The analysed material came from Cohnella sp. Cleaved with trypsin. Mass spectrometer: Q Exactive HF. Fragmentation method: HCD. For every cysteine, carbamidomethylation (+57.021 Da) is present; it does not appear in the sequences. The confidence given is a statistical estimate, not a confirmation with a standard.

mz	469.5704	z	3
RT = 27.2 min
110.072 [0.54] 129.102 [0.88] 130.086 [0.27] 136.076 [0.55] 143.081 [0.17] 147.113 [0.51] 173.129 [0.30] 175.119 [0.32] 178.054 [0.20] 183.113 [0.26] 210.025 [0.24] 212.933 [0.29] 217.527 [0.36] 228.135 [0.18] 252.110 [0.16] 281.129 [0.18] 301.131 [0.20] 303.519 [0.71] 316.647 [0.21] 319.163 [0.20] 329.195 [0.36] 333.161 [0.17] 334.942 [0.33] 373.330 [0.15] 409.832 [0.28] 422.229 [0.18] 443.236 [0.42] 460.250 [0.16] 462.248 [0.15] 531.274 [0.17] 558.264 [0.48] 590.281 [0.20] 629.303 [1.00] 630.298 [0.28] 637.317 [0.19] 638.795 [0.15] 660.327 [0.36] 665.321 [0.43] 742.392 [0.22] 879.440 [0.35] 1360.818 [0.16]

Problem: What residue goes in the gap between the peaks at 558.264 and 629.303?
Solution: Gap of 71.039 observed, consistent with residue mass 71.037 for alanine (A).

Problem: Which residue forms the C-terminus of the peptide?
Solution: R, arginine.

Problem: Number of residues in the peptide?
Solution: Residue count: 12.

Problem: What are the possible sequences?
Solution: INHYHIADNPGR
Posterior probability: 0.99

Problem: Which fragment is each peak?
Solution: y(1) 175.119, y(3) 329.195, y(4) 443.236, y(5) 558.264, y(6) 629.303, y(7) 742.392, y(8) 879.440, y(10)++ 590.281, b(2) 228.135, b(5) 665.321, b(5)++ 333.161, y(11)-NH3++ 638.795, a(5) 637.317, internal NH 252.110, internal HY 301.131, imm(H) 110.072, imm(Y) 136.076

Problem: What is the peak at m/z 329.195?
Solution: The peak at m/z 329.195 comes from y(3), that is, the last 3 residues (PGR), charge 1+.